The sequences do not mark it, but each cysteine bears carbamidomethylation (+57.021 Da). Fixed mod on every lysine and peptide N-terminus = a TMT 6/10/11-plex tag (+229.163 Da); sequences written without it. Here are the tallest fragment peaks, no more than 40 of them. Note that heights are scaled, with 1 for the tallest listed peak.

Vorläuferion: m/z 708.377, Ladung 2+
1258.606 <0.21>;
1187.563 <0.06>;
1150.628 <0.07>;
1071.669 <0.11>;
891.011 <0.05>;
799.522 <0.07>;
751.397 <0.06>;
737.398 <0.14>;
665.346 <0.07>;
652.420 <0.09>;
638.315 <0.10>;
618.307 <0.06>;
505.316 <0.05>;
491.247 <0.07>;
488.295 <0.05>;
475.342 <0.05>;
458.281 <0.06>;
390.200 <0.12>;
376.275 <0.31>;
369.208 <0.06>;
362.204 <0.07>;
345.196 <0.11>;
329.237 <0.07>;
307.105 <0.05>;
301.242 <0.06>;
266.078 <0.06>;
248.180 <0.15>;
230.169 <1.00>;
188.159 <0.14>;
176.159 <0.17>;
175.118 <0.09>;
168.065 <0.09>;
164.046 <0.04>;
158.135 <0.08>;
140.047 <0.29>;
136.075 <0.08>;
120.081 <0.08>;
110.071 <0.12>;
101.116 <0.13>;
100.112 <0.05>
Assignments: [(376.275, "y1 +K"), (505.316, "y2 +E"), (665.346, "y3 +C"), (390.200, "b1 +C"), (491.247, "b2 +T"), (638.315, "b3 +F"), (751.397, "b4 +I"), (362.204, "a1"), (120.081, "F immonium"), (230.169, "intact tag")]
Match: CTFICEK (confidence 0.99)
Elemental formula: C56[13C]8H104N12[15N]2O17S2
Monoisotopic mass: 1414.7354 Da
Bonds covered: 6 of 6
From protein: C-type lectin domain-containing protein (NEMVEDRAFT_v1g102786, A7S362)
Measured neutral mass: 1414.739 Da
Order taken from the database: none

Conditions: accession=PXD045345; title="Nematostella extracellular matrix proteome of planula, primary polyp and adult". The biological material was derived from Nematostella vectensis. Protease for the digest: trypsin. The spectra were recorded on Q Exactive.